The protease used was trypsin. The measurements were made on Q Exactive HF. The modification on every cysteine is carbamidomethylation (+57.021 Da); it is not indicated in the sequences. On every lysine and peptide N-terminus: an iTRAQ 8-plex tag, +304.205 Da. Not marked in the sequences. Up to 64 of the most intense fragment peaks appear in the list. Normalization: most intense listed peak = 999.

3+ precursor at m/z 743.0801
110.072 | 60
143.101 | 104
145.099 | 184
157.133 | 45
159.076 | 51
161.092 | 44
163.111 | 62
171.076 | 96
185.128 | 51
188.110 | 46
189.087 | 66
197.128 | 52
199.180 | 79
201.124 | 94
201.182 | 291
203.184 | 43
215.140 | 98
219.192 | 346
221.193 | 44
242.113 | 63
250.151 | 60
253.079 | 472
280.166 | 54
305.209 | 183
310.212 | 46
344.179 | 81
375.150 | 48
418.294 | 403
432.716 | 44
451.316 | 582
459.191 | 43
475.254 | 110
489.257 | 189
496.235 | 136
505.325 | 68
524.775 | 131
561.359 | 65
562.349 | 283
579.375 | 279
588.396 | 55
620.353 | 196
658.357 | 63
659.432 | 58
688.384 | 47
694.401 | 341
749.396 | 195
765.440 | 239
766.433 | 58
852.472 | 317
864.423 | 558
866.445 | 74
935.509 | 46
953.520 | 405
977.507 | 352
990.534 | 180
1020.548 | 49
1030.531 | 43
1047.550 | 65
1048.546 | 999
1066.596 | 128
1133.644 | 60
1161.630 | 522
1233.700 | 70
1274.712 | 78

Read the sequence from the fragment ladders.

The precursor's neutral mass is 2226.218 Da, given m/z 743.0801 and charge 3+.

The y ions, taken from the C-terminus, build up from water plus a proton (19.018):
y1 451.316: +432.298 = K(+304.21)
y2 579.375: +128.059 = Q
y3 694.401: +115.026 = D
y4 765.440: +71.039 = A
y5 852.472: +87.032 = S
y6 953.520: +101.048 = T
y7 1066.596: +113.076 = L/I
The whole peptide (MH+) lies 1160.63 above the last y ion, matching a gap (residues unknown)

b-ion series, N-terminus onward, starting at 1.007 (a proton):
b1 418.294: +417.287 = L/I with the terminal +304.21
b2 505.325: +87.031 = S
b3 620.353: +115.028 = D
b4 749.396: +129.043 = E
b5 864.423: +115.027 = maybe D
b6 977.507: +113.084 = L/I
b7 1048.546: +71.039 = A
b8 1161.630: +113.084 = L/I
b9 1274.712: +113.082 = L/I

Together the steps give LSDE(115.027 Da)LALLTSADQK, with each open stretch written as its mass. Any L could be I.

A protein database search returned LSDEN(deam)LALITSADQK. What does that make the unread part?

115.027 = N(deam) (calculated 115.027)
Whole peptide: calculated 2226.220 Da, measured 2226.218.

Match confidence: 99%
Peaks accounted for: y1 at 451.32, y2 at 579.38, y3 at 694.40, y4 at 765.44, y5 at 852.47, y6 at 953.52, y7 at 1066.60, b1 at 418.29, b2 at 505.33, b3 at 620.35, b4 at 749.40, b5 at 864.42, b6 at 977.51, b7 at 1048.55, b8 at 1161.63, b9 at 1274.71, y2-NH3 at 562.35, y6-H2O at 935.51, y9-NH3 at 1233.70, b7-H2O at 1030.53, a7 at 1020.55, int. LA-CO at 157.13, int. SA at 159.08, int. TS-CO at 161.09, int. TS-H2O at 171.08, int. LA at 185.13, int. TS at 189.09, int. IT-H2O at 197.13, int. IT at 215.14, int. TSAD at 375.15, whole tag at 305.21